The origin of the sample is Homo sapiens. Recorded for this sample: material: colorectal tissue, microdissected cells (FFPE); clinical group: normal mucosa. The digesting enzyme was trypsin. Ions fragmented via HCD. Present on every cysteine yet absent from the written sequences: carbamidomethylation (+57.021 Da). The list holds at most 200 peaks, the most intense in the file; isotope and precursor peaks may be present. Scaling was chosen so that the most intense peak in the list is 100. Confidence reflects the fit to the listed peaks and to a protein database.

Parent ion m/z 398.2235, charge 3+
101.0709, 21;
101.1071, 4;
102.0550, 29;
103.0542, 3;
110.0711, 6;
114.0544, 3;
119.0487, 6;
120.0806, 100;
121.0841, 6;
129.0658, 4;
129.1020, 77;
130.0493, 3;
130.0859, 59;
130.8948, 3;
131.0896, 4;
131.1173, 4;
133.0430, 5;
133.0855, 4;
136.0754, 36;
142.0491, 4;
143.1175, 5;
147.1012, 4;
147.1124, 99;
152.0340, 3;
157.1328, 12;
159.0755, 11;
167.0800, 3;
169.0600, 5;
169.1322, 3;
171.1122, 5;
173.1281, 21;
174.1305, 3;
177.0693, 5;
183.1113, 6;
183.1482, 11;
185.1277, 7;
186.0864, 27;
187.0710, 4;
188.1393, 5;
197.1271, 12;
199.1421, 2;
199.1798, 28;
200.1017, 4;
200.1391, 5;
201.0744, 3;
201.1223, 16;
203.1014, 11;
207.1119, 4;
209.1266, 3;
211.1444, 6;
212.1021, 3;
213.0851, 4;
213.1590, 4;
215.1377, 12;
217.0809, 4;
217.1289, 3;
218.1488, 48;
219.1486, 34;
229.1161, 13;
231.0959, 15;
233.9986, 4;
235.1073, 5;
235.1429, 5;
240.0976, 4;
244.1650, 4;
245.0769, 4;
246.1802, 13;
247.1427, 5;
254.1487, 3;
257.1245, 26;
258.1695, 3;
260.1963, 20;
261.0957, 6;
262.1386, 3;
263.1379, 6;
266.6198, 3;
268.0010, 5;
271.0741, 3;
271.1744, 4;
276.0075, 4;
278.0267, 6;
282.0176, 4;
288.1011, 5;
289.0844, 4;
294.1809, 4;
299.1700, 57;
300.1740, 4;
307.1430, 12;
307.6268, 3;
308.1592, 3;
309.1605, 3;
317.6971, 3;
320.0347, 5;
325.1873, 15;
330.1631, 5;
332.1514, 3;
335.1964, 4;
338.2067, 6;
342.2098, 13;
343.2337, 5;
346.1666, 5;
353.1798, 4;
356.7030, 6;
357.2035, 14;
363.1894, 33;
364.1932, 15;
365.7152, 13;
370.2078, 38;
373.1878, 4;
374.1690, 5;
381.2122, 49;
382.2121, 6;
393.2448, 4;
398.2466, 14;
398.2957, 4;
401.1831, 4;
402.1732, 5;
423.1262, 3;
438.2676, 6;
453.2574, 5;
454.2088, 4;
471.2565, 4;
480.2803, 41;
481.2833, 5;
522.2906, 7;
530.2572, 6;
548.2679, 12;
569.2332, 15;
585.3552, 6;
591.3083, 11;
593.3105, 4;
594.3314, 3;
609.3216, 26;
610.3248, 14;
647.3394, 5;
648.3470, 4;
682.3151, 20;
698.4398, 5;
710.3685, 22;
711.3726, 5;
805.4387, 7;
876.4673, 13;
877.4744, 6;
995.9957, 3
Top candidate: LGQALTEVYAK (99%)
Modifications: none
Monoisotopic mass: 1191.6499 Da
Precursor error: -1.1 ppm
Protein match: Vigilin (HDLBP, Q00341)
Measured neutral mass: 1191.649 Da
Residues whose order the peaks leave open: L1-G2
Ions assigned: 101.0709 imm(Q), 101.1071 imm(K), 102.0550 imm(E), 129.1020 y1-H2O, 130.0859 y1-NH3, 131.0896 y1-NH3 isotope, 136.0754 imm(Y), 143.1175 a2, 147.1124 y1, 171.1122 b2, 200.1391 y2-H2O, 201.1223 y2-NH3, 218.1488 y2, 257.1245 internal-GQA, 271.1744 a3, 299.1700 b3, 300.1740 b3 isotope, 330.1631 internal-TEV, 342.2098 a4, 353.1798 b4-NH3, 370.2078 b4, 381.2122 y3, 382.2121 y3 isotope, 480.2803 y4, 481.2833 y4 isotope, 591.3083 y5-H2O, 609.3216 y5, 610.3248 y5 isotope, 710.3685 y6, 711.3726 y6 isotope, 805.4387 y7-H2O